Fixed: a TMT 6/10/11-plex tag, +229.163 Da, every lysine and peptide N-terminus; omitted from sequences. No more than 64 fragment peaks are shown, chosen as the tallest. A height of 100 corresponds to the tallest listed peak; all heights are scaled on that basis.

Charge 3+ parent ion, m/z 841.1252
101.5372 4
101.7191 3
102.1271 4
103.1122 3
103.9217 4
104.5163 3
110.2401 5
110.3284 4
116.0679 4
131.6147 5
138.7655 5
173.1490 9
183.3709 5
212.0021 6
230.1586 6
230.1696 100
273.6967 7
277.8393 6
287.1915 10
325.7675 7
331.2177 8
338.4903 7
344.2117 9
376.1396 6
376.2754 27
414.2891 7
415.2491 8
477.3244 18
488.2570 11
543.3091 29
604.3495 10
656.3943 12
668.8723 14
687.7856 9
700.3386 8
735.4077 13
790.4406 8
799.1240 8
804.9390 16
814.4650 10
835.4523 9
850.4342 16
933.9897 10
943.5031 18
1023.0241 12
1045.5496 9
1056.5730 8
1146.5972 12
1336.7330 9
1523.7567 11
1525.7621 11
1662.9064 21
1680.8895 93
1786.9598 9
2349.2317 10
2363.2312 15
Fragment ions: 376.28 y1 +K | 477.32 y2 +T | 735.41 y4 +EE | 850.43 y5 +D | 604.35 y6²⁺ +K | 1336.73 y7 +E | 668.87 y7²⁺ | 287.19 b1 +G | 344.21 b2 +G | 415.25 b3 +A | 543.31 b4 +Q | 656.39 b5 +I | 814.47 b7 +GT | 943.50 b8 +E | 1786.96 b13 | 1023.02 b15²⁺ +EE | 230.16 y2-H2O²⁺ | 1045.55 y14-NH3²⁺ | 835.45 precursor-NH3³⁺ | 230.17 tag ion
Best match: GGAQIGTEIEEKDEETK
Assignment confidence: 99%
Modified residues: only the fixed ones | Formula: C99[13C]12H184N23[15N]3O39 | Precursor error: +0.4 ppm | Matched intensity: 49% | Species: Canis lupus

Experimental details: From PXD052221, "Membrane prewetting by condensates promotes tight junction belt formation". This one is from Canis lupus familiaris. Sample details: strain: MDCK-II. The proteins were cleaved with trypsin. Note that the instrument was Orbitrap Fusion Lumos.